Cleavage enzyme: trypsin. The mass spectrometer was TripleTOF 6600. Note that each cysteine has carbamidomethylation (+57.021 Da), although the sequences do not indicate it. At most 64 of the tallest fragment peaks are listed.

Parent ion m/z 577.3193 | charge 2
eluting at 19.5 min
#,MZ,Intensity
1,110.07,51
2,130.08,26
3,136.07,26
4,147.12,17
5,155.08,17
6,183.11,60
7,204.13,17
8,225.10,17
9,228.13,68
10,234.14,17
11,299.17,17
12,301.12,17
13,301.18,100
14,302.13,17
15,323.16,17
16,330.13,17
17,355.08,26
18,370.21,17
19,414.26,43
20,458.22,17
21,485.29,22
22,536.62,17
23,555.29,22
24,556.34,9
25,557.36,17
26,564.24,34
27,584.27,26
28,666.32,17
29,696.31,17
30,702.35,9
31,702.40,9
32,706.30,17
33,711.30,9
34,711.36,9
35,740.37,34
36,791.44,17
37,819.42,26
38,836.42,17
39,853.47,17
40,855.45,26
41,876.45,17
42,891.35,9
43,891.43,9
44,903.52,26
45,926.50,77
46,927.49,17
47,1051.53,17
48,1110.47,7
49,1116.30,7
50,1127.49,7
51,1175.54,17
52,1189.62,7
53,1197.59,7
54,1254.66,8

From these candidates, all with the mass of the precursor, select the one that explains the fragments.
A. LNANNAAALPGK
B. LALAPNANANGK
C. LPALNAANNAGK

A = LNANNAAALPGK.

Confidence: 0.99
Peak identities:
m/z 204.13: y_2
m/z 301.18: y_3
m/z 414.26: y_4
m/z 556.34: y_6
m/z 855.45: y_9
m/z 926.50: y_10
m/z 228.13: b_2
m/z 299.17: b_3
m/z 740.37: b_8
m/z 836.42: b_9-NH3